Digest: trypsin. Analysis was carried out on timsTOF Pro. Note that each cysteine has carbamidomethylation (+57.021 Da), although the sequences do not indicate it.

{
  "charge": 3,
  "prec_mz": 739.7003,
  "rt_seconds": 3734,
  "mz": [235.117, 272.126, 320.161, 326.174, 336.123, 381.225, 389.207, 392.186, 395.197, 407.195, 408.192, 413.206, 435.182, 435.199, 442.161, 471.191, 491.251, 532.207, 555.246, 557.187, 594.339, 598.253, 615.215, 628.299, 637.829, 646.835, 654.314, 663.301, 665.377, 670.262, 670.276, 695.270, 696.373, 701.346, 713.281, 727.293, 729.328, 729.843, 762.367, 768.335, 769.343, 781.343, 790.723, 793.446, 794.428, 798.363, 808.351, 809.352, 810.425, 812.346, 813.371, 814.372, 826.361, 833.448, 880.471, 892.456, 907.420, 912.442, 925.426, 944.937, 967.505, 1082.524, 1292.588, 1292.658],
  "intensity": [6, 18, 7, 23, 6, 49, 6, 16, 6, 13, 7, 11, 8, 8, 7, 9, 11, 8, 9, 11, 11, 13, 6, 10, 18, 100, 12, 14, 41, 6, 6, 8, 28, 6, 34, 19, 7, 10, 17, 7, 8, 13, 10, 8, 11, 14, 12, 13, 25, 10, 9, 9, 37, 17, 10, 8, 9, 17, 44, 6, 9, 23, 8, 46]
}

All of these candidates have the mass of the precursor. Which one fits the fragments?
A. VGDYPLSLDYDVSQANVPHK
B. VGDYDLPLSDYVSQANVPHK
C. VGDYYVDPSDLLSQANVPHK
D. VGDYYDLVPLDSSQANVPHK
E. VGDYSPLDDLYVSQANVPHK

D, which is VGDYYDLVPLDSSQANVPHK.

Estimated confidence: 0.99
Ions assigned:
ion	m/z
b3	272.126
int. PLD	326.174
int. GDY	336.123
y3	381.225
int. YDL	392.186
a4	407.195
int. PLDS	413.206
b4	435.182
int. DYY	442.161
int. YDLV	491.251
int. YYDL	555.246
int. DYYD	557.187
y5	594.339
b5	598.253
int. PLDSSQ	628.299
y12-H2O^2+	637.829
y12^2+	646.835
y6	665.377
b6-H2O	695.270
y13^2+	696.373
b6	713.281
y7	793.446
b7-H2O	808.351
y15^2+	810.425
b7	826.361
y8	880.471
b8-H2O	907.420
b8	925.426
y9	967.505
y10	1082.524
y12	1292.658